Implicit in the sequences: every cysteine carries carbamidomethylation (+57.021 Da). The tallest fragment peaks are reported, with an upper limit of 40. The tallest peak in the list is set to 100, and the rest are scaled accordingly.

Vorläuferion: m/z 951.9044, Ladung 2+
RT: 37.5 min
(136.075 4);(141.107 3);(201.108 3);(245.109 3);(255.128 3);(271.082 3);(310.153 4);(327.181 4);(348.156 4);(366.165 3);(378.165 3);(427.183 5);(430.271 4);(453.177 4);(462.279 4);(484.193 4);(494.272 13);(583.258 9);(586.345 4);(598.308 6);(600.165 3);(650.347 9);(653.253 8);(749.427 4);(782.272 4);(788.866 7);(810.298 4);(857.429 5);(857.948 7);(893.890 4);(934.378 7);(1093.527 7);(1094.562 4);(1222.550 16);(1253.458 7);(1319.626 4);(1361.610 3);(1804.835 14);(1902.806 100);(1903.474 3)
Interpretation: DLES[+79.9663]GVENDDVGVTM[+15.9949]VK
Conf.: fairly confident
Modifications: phosphorylation on S4 and oxidation on M15
Theoretical neutral mass: 1901.7966 Da
Precursor mass error: -1.2 ppm
Share of listed intensity explained: 59%
Cleavages seen: 5 of 16
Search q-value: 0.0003
Measured neutral mass: 1901.794 Da
Order taken from the database: D1-V6, N8-D10, G12-V13, T14-K17
Interpreted peaks: y4 494.272, y6 650.347, y7 749.427, y10 1093.527, y11 1222.550, b7 810.298, b11 1253.458, y4-CH4SO 430.271, y13-NH3 1361.610, y15-H3PO4²⁺ 788.866, b4-H3PO4 427.183, precursor 1902.806

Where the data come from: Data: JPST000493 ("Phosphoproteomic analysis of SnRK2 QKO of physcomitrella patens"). Sample conditions: organism: Physcomitrella patens. Cleaved with trypsin. The mass spectrometer used for acquisition was TripleTOF 5600.